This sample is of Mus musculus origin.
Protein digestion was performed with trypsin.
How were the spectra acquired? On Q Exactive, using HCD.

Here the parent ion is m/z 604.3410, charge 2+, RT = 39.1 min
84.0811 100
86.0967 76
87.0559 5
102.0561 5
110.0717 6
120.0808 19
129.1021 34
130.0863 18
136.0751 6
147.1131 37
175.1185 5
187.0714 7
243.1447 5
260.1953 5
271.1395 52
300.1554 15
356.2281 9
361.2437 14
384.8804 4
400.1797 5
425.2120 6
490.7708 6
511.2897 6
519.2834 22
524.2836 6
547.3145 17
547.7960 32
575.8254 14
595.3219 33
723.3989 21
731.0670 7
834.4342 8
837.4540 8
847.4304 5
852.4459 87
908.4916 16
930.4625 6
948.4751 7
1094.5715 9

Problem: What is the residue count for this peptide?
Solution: The peptide is 9 residues long.

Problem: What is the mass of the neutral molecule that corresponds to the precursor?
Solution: 1206.667 Da, the result of (m/z minus 1.00728) times 2.

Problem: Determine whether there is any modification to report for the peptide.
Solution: Yes - a diglycine remnant of ubiquitin on K2.

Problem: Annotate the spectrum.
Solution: 84.0811 [imm(K-NH3)], 86.0967 [imm(L/I)], 87.0559 [imm(N)], 102.0561 [imm(E)], 120.0808 [imm(F)], 129.1021 [y1-H2O], 130.0863 [y1-NH3], 147.1131 [y1], 260.1953 [y2], 300.1554 [b4²⁺], 356.2281 [b2], 361.2437 [y3], 547.7960 [y8²⁺], 595.3219 [precursor-H2O²⁺], 723.3989 [y6], 834.4342 [y7-H2O], 847.4304 [b6], 852.4459 [y7], 930.4625 [b7-H2O], 948.4751 [b7], 1094.5715 [y8]

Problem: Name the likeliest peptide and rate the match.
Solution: LK(+114.04)ENTFTIK
Reliability: 0.90

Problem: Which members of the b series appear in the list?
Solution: b2, b4, b6 and b7.

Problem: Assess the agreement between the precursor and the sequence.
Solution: The m/z should be 604.3377 in theory, so the error is +5.5 ppm.

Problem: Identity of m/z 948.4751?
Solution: m/z 948.4751 = b7; the first 7 residues (LKENTFT), charge 1+.